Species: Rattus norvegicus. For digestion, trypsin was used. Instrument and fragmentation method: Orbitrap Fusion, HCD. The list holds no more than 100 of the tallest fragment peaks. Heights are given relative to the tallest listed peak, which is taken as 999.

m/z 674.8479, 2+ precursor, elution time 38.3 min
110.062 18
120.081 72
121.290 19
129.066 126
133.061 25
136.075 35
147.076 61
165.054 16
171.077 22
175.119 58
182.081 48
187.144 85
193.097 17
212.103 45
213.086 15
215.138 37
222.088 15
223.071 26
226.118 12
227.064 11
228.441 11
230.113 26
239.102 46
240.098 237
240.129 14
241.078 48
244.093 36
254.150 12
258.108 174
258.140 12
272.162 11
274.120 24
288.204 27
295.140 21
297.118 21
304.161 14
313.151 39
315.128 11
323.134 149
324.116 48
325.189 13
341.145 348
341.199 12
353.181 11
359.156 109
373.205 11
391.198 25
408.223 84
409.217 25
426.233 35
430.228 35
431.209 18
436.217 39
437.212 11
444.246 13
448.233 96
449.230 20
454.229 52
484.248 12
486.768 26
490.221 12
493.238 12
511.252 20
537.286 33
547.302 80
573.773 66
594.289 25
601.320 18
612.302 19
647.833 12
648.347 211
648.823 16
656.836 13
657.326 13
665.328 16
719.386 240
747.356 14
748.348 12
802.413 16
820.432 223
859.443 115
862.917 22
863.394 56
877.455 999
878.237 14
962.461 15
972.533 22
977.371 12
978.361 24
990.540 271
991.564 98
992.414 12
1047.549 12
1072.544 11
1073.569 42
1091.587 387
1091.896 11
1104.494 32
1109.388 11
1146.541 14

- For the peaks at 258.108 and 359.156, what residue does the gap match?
  The gap is 101.048, which matches threonine (T), residue mass 101.048.

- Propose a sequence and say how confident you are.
  EQTLGTATVC[+57.0215]LR - confident, 99%

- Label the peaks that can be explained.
  175.119 -> y1, 288.204 -> y2, 448.233 -> y3, 547.302 -> y4, 648.347 -> y5, 719.386 -> y6, 820.432 -> y7, 877.455 -> y8, 990.540 -> y9, 1091.587 -> y10, 258.108 -> b2, 359.156 -> b3, 431.209 -> y3-NH3, 859.443 -> y8-H2O, 430.228 -> y8-H2O^2, 972.533 -> y9-H2O, 486.768 -> y9-H2O^2, 1073.569 -> y10-H2O, 537.286 -> y10-H2O^2, 601.320 -> y11-H2O^2, 240.098 -> b2-H2O, 341.145 -> b3-H2O, 454.229 -> b4-H2O, 511.252 -> b5-H2O, 612.302 -> b6-H2O, 230.113 -> a2, 187.144 -> internal-TL-CO, 215.138 -> internal-TL, 254.150 -> internal-TLG-H2O, 272.162 -> internal-TLG, 274.120 -> internal-C[+57.0215]L, 373.205 -> internal-TLGT

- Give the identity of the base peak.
  At m/z 877.455 the ion is y8, which denotes the last 8 residues (GTATVCLR), charge 1+.

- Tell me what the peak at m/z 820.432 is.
  Ion: y7. m/z: 820.432. Corresponds to the last 7 residues (TATVCLR), charge 1+.